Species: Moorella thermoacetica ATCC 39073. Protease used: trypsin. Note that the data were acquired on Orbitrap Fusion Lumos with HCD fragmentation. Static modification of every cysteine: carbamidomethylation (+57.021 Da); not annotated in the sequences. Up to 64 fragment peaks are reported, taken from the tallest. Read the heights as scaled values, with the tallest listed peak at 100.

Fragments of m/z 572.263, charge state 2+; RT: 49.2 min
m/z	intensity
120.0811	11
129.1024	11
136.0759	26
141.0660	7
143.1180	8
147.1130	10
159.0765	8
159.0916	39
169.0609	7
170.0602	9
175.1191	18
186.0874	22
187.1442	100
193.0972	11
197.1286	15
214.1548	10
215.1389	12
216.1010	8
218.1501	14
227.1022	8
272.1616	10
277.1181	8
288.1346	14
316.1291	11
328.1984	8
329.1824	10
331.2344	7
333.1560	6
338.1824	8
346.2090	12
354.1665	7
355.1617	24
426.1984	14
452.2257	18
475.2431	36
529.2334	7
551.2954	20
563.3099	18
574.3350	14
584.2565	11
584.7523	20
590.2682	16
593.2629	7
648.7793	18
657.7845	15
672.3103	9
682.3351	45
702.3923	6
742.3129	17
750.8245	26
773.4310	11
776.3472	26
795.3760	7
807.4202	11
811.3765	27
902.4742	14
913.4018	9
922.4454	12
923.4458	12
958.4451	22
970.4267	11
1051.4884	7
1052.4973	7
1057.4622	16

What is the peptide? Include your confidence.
{"ANFEMVYNR": "90%"}

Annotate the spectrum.
120.0811,immonium F
136.0759,immonium Y
169.0609,b2-17
175.1191,y1
186.0874,b2
316.1291,b3-17
333.1560,b3
452.2257,y3
551.2954,y4
682.3351,y5
811.3765,y6
958.4451,y7